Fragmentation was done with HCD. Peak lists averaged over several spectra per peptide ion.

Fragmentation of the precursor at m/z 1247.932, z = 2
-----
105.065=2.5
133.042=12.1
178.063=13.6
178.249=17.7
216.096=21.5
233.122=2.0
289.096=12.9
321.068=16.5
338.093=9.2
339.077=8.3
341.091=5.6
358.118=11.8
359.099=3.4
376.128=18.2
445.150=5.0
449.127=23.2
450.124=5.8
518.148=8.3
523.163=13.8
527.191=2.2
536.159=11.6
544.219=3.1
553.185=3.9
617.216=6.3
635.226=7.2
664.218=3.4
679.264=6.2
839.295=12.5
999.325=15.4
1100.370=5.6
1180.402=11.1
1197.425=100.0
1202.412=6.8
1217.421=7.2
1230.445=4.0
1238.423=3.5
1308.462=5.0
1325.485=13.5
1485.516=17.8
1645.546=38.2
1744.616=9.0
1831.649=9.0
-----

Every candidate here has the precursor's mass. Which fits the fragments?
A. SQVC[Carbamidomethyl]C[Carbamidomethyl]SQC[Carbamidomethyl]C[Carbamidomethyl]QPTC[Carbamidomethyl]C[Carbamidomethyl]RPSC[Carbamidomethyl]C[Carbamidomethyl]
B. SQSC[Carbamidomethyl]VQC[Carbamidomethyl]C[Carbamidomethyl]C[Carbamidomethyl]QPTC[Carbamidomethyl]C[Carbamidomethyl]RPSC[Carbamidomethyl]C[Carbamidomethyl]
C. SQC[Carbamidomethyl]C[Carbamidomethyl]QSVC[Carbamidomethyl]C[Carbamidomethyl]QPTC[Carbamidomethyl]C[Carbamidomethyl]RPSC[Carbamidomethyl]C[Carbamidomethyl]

Option C. Totals of matched b and y ions: 12 for A, 11 for B and 16 for C.

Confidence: near certain
Peak labels: y2 = 339.077; y4 = 523.163; y5 = 679.264; y6 = 839.295; y7 = 999.325; y8 = 1100.370; y9 = 1197.425; y10 = 1325.485; y11 = 1485.516; y12 = 1645.546; y13 = 1744.616; y14 = 1831.649; b2 = 216.096; b3 = 376.128; b4 = 536.159; b5 = 664.218; y2-H2O = 321.068; y9-NH3 = 1180.402; y10-NH3 = 1308.462; b3-H2O = 358.118; b3-NH3 = 359.099; b4-H2O = 518.148; QC[Carbamidomethyl] internal = 289.096; QC[Carbamidomethyl]C[Carbamidomethyl] internal = 449.127; Imm-C(cam) = 133.042; QC[Carbamidomethyl]C[Carbamidomethyl] internal 13C = 450.124